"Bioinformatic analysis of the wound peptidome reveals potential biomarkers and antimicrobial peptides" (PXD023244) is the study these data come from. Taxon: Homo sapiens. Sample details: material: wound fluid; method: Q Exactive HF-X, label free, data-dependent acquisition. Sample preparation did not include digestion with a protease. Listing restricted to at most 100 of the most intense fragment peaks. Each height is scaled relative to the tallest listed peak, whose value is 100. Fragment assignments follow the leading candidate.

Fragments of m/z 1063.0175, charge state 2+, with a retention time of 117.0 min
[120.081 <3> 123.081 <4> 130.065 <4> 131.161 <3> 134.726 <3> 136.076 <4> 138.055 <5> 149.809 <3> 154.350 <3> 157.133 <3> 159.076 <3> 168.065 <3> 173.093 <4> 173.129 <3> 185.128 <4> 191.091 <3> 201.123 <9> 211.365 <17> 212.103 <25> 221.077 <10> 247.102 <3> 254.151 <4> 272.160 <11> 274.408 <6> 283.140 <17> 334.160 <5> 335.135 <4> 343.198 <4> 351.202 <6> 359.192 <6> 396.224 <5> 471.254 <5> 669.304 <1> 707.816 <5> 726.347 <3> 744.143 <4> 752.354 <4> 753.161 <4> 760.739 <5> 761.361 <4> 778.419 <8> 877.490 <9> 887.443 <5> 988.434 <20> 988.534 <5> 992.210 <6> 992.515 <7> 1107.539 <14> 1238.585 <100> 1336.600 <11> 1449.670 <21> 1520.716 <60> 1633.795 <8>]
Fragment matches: {"1238.585": "b12", "1520.716": "b15", "212.103": "int PN", "1449.670": "b14", "283.140": "int PNA", "1107.539": "b11", "272.160": "int ALS", "221.077": "y2", "877.490": "b9", "201.123": "int LS", "1633.795": "b16", "778.419": "b8", "992.515": "b10", "359.192": "int SALS", "396.224": "int PNAL", "471.254": "b5", "887.443": "y9", "334.160": "y3", "752.354": "b15-NH3^2+", "185.128": "b2", "254.151": "int ALS-H2O", "343.198": "int ALSA", "159.076": "int SA", "173.129": "int LS-CO", "157.133": "a2"}
Call: ALTNAVAHVDDMPNALSALSD (99%)
Modified residues: none | Formula: C89H145N25O33S | Precursor error: +2.2 ppm | Share of listed intensity explained: 70% | Bonds covered: 12 of 20 | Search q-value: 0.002 | Protein: Hemoglobin subunit alpha (HBA1, P69905) | Observed mass: 2124.020 Da | Stretches of unproven order: A1-L2, T3-A5, V6-H8, P13-N14, S17-A18, S20-D21